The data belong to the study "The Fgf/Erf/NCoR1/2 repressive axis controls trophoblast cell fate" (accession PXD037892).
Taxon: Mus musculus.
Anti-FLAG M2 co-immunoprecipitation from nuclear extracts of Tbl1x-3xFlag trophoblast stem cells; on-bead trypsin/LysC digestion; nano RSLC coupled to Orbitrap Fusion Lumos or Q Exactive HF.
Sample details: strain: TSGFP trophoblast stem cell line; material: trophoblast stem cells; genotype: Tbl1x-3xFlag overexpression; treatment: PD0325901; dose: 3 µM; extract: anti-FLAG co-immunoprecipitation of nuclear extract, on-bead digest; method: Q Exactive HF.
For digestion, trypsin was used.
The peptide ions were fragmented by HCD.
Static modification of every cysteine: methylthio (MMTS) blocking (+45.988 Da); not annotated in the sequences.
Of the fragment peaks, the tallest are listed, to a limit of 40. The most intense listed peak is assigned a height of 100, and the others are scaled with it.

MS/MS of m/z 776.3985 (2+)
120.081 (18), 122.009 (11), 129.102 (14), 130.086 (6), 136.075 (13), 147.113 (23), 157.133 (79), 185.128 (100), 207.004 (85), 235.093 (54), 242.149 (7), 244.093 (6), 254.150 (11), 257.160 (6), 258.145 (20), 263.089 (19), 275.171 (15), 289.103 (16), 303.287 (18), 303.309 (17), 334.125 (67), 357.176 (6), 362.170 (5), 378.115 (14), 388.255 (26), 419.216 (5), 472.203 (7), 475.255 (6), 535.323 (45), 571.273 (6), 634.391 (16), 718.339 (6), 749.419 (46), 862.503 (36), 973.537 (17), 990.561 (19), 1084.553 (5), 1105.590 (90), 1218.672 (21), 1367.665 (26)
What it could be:
1. ALCIDQLDVFLQK	99%
Formula: C69H114N16O20S2
Monoisotopic mass: 1550.7837 Da
Error: -0.8 ppm
Bonds covered: 11 of 12
Species: Mus musculus
Measured neutral mass: 1550.782 Da
Assigned peaks: immonium F 120.081, y1-H2O 129.102, y1-NH3 130.086, y1 147.113, a2 157.133, b2 185.128, LC-CO internal 235.093, QL internal 242.149, DQ internal 244.093, y2-H2O 257.160, y2-NH3 258.145, LC internal 263.089, y2 275.171, b3 334.125, IDQ internal 357.176, DVF internal 362.170, CID internal 378.115, y3 388.255, DQLD internal 472.203, LDVF internal 475.255, y4 535.323, y5 634.391, y6 749.419, y7 862.503, y8-NH3 973.537, y8 990.561, y9 1105.590, y10 1218.672, y11 1367.665